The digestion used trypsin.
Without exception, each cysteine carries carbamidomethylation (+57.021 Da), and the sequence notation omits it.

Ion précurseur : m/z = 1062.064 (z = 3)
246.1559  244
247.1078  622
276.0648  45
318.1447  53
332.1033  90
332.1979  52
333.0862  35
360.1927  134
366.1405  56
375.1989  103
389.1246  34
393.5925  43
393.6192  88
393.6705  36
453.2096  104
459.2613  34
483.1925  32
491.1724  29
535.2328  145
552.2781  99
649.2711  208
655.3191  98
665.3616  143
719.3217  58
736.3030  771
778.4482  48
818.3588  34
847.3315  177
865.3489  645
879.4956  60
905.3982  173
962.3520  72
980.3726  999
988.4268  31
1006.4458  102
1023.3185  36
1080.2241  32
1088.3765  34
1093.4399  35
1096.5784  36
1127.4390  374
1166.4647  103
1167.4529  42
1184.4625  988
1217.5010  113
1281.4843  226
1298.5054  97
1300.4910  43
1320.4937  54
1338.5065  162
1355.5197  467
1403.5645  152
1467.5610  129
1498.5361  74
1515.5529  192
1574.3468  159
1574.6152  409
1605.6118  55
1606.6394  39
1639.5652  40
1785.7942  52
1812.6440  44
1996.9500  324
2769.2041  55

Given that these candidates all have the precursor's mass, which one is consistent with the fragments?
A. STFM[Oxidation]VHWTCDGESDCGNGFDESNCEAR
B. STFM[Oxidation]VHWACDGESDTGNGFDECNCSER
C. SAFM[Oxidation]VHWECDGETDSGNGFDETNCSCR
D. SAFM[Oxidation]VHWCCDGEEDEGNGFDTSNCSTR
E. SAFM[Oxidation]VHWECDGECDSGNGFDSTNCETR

Choose A, STFM[Oxidation]VHWTCDGESDCGNGFDESNCEAR. Looking at matched b and y ions, we get 22 for A, 5 for B, 0 for C, 0 for D and 0 for E.

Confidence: 99%
Peaks accounted for:
246.1559	y2
276.0648	int CD
318.1447	b3-H2O
332.1033	int CGN
333.0862	int CDG
375.1989	y3
389.1246	int CGNG
453.2096	b7 2+
483.1925	b4
535.2328	y4
649.2711	y5
655.3191	b6-CH4SO
719.3217	b6
736.3030	y6
847.3315	y7-H2O
865.3489	y7
905.3982	b7
962.3520	y8-H2O
980.3726	y8
988.4268	b8-H2O
1006.4458	b8
1127.4390	y9
1166.4647	b9
1167.4529	y10-NH3
1184.4625	y10
1217.5010	b10-CH4SO
1281.4843	b10
1298.5054	y11
1320.4937	b11-H2O
1338.5065	b11
1355.5197	y12
1403.5645	b12-CH4SO
1467.5610	b12
1498.5361	y25 2+
1515.5529	y13